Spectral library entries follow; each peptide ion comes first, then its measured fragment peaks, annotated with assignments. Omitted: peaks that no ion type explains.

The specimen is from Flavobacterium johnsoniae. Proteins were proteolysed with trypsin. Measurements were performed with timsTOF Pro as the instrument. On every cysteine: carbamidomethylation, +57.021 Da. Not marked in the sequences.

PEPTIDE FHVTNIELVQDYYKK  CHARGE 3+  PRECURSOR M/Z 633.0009
216.096 (rel. int. 1541) internal TN
438.266 (rel. int. 2299) y3
477.760 (rel. int. 2096) b8^2+
581.289 (rel. int. 1843) b5-H2O
599.292 (rel. int. 8335) b5
712.377 (rel. int. 5151) b6
716.354 (rel. int. 3865) y5
748.881 (rel. int. 1515) y12-NH3^2+
826.407 (rel. int. 2576) y6-H2O
841.422 (rel. int. 9141) b7
844.422 (rel. int. 10000) y6
943.494 (rel. int. 3560) y7
1612.860 (rel. int. 4622) y13
Assignment confidence: 99%

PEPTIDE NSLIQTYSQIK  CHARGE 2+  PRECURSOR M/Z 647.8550
242.149 (rel. int. 1118) internal IQ
287.173 (rel. int. 4473) a3
297.156 (rel. int. 2368) b3-H2O
315.164 (rel. int. 5923) b3
480.206 (rel. int. 1342) internal QTYS
490.775 (rel. int. 915) y8^2+
638.350 (rel. int. 6006) y5
721.387 (rel. int. 539) y6-H2O
739.398 (rel. int. 5801) y6
849.442 (rel. int. 833) y7-H2O
867.456 (rel. int. 10000) y7
962.531 (rel. int. 975) y8-H2O
980.542 (rel. int. 6089) y8
1093.621 (rel. int. 1128) y9
Assignment confidence: 99%

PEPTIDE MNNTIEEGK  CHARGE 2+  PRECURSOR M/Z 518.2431
229.093 (rel. int. 1715) internal NN
315.163 (rel. int. 1483) y3-H2O
330.139 (rel. int. 814) internal NNT
333.179 (rel. int. 843) y3
444.204 (rel. int. 6191) y4-H2O
461.178 (rel. int. 828) b4
462.222 (rel. int. 1133) y4
575.299 (rel. int. 3096) y5
676.357 (rel. int. 4272) y6
772.370 (rel. int. 2253) y7-H2O
790.395 (rel. int. 10000) y7
887.403 (rel. int. 1323) y8-NH3
904.438 (rel. int. 5000) y8
Assignment confidence: 99%